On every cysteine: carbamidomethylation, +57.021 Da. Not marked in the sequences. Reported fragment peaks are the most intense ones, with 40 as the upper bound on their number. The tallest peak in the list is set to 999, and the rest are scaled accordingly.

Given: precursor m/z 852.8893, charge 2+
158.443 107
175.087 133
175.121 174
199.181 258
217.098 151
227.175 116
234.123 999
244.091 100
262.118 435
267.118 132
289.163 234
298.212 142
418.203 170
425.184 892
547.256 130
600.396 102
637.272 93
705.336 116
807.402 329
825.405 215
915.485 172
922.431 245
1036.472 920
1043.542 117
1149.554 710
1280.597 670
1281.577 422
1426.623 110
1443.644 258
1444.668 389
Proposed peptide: NFYMINDFLEENR (confidence 99%)
Precursor mass error: +1.6 ppm
Matched intensity: 71%
Backbone bonds with an ion: 10 of 12
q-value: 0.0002
Neutral mass: 1703.764 Da
Order taken from the database: N1-F2, F8-L9
Assigned peaks:
158.443 107 unassigned
175.087 133 unassigned
175.121 174 y1
199.181 258 unassigned
217.098 151 unassigned
227.175 116 unassigned
234.123 999 a2
244.091 100 internal EN
262.118 435 b2
267.118 132 unassigned
289.163 234 y2
298.212 142 unassigned
418.203 170 y3
425.184 892 b3
547.256 130 y4
600.396 102 unassigned
637.272 93 unassigned
705.336 116 unassigned
807.402 329 y6
825.405 215 unassigned
915.485 172 unassigned
922.431 245 y7
1036.472 920 y8
1043.542 117 unassigned
1149.554 710 y9
1280.597 670 y10
1281.577 422 unassigned
1426.623 110 y11-NH3
1443.644 258 y11
1444.668 389 unassigned

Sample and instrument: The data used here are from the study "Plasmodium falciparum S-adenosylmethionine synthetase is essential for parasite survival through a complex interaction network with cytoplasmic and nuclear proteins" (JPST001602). The sample: organism: Plasmodium falciparum; strain: NF54; extract: streptavidin pull-down of biotinylated proteins; method: nanoLC-MS/MS Orbitrap Exploris 480 DDA positive mode. Peptides were produced with trypsin as the protease. Spectra were acquired by HCD fragmentation.